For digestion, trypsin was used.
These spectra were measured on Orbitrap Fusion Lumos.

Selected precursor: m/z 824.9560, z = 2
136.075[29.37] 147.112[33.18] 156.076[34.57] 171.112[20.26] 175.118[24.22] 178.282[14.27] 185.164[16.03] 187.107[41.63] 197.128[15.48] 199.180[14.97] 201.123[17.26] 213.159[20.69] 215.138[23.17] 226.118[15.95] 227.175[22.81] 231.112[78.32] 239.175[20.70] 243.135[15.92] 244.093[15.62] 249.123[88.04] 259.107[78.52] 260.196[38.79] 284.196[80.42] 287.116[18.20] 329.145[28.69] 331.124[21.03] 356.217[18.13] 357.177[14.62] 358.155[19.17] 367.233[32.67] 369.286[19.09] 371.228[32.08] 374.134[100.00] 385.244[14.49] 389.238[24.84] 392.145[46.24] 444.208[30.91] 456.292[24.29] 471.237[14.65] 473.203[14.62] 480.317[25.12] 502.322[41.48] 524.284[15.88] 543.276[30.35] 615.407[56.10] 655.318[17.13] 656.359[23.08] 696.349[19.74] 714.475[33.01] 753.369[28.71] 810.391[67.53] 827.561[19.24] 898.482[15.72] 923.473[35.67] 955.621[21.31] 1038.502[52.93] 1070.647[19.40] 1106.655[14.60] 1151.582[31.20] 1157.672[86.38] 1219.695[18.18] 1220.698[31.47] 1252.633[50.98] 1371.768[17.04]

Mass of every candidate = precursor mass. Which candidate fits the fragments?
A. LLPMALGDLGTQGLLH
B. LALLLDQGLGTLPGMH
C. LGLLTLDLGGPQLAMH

C
Tally of matched b and y ions: 2 for A, 3 for B and 13 for C.

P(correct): 99%
Fragment annotation: y1 (156.076) | b2 (171.112) | b3 (284.196) | y2 (287.116) | y3 (358.155) | GLLT internal (385.244) | y4 (471.237) | b5-18 (480.317) | y6 (696.349) | y7 (753.369) | y8 (810.391) | y9 (923.473) | y10 (1038.502) | y11 (1151.582) | y12 (1252.633)